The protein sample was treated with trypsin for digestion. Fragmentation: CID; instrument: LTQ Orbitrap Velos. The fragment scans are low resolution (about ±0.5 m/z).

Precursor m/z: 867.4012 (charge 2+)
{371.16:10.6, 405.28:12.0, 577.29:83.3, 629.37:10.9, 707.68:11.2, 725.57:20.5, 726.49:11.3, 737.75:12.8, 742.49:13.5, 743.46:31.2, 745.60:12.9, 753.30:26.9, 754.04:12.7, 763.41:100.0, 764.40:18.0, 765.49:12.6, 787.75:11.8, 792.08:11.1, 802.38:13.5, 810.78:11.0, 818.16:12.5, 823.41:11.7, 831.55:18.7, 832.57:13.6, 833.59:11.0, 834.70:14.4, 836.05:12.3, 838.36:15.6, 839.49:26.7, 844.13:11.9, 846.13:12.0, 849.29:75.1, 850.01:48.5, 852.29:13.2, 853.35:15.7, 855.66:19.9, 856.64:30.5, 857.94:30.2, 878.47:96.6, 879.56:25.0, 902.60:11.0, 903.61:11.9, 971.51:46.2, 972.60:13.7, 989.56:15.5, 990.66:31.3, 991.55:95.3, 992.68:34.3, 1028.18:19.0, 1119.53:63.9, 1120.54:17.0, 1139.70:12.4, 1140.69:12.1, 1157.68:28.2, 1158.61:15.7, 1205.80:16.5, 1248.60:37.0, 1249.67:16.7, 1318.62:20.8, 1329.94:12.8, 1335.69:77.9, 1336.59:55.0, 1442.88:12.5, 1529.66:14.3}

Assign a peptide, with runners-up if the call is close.
LDGLSEQLDWGDTER
Posterior probability: 0.99

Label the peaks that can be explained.
y3 = 405.28 | y5 = 577.29 | b7 = 743.46 | y6 = 763.41 | y6 isotope = 764.40 | b8-NH3 = 839.49 | b8 = 856.64 | precursor-H2O^2+ = 857.94 | y7 = 878.47 | y7 isotope = 879.56 | b9 = 971.51 | b9 isotope = 972.60 | y8 = 991.55 | y8 isotope = 992.68 | y9 = 1119.53 | y9 isotope = 1120.54 | b10-H2O = 1139.70 | b10 = 1157.68 | b10 isotope = 1158.61 | y10 = 1248.60 | y10 isotope = 1249.67 | y11-NH3 = 1318.62 | y11 = 1335.69 | y11 isotope = 1336.59

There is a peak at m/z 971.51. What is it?
m/z 971.51 = b9; the first 9 residues (LDGLSEQLD), charge 1+.